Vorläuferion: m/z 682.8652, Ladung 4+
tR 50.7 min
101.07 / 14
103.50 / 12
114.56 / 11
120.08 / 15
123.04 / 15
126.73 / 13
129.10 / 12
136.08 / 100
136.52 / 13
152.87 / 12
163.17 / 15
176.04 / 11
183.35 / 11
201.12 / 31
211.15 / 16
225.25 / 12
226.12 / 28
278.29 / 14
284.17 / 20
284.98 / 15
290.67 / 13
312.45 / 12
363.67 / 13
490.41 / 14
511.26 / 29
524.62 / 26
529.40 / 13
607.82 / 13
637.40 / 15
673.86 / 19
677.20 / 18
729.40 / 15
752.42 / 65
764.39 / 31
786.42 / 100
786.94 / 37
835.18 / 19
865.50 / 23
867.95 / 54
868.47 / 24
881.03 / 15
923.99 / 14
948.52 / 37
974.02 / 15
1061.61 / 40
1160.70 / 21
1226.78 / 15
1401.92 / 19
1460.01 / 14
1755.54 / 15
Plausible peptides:
1. PLLVDVDLQYPQDAVLALTQNHHK at M+1 | probable
Molecular formula: C123H195N33O37 | Calculated monoisotopic mass: 2726.4392 Da | Protein match: Inter-alpha-trypsin inhibitor heavy chain H1 (ITIH1, P19827) | Taxon: Homo sapiens | Order not shown by the fragments: P1-L2, L3-V6, P11-Q12, D13-L16, A17-L18, T19-H22, H23-K24
Annotation:
mz,ion
101.07,Imm-Q
129.10,y(1)-18
136.08,Imm-Y
211.15,b(2)
226.12,internal PQ
284.17,y(2)
524.62,y(14)^3
637.40,b(6)
673.86,y(12)^2
752.42,b(7)
764.39,y(6)
786.42,y(14)^2
865.50,b(8)
867.95,y(15)^2
948.52,y(8)

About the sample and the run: The sample analysed here came from Homo sapiens. The protease used was trypsin. Fragmentation technique: HCD.